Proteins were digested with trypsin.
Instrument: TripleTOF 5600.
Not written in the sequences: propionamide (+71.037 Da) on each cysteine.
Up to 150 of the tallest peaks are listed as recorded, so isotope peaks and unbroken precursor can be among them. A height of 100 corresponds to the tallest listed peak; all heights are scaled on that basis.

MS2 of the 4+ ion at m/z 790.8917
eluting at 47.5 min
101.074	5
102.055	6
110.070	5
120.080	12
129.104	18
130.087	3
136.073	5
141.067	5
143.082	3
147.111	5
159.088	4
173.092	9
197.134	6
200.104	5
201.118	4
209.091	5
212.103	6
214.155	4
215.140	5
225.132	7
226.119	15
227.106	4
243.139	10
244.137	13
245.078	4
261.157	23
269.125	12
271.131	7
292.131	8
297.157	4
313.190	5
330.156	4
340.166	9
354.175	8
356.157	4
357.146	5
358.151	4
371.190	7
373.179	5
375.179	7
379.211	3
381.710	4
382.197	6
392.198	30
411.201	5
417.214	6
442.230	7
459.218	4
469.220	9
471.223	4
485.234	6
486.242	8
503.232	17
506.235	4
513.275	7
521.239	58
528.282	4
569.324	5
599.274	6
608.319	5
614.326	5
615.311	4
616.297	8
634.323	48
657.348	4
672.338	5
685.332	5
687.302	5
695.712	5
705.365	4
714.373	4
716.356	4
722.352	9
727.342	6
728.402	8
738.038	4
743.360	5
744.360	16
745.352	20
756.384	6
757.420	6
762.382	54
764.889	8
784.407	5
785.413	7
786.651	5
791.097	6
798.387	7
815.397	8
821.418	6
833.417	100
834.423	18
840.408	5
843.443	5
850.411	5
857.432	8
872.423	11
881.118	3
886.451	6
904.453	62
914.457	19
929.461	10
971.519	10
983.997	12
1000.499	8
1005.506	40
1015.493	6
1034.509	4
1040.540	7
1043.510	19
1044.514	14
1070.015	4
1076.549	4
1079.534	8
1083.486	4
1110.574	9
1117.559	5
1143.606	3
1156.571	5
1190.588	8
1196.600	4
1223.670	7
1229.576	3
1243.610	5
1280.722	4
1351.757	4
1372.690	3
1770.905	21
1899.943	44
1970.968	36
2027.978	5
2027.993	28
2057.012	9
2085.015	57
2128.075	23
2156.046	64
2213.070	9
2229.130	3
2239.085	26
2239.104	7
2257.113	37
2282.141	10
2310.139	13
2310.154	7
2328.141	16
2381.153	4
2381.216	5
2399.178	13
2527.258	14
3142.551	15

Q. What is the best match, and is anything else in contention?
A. ADLSRELEEISERLEEAGGATAAQIEMNK - firm, 99%

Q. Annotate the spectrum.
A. 102.055 immonium E, 129.104 y1-H2O, 130.087 y1-NH3, 143.082 internal AA, 147.111 y1, 173.092 internal AT, 200.104 internal AQ, 261.157 y2, 313.190 internal AQI, 371.190 internal QIE, 373.179 y6-NH3²⁺, 392.198 y3, 417.214 y7²⁺, 442.230 internal AQIE, 503.232 y4-H2O, 521.239 y4, 528.282 internal RELE, 634.323 y5, 672.338 b6, 744.360 y6-H2O, 745.352 y6-NH3, 756.384 b13-NH3²⁺, 757.420 a7, 762.382 y6, 764.889 b13²⁺, 785.413 b7, 786.651 parent-NH3⁴⁺, 815.397 y7-H2O, 821.418 b14²⁺, 833.417 y7, 834.423 y7 M+1, 886.451 y8-H2O, 904.453 y8, 914.457 b8, 1005.506 y9, 1034.509 b19-NH3²⁺, 1043.510 b9, 1044.514 b9 M+1, 1070.015 b20-NH3²⁺, 1076.549 y10, 1156.571 b10, 1190.588 y12, 1243.610 b11, 1372.690 b12, 1770.905 b15, 1899.943 b16, 1970.968 b17, 2027.993 b18, 2057.012 a19, 2085.015 b19, 2156.046 b20, 2229.130 y21-H2O, 2239.085 b21-H2O, 2257.113 b21, 2310.139 b22-H2O, 2328.141 b22, 2381.153 b23-H2O, 2399.178 b23, 2527.258 b24

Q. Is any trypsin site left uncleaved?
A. 2, on the C-terminal side of R5 and R13.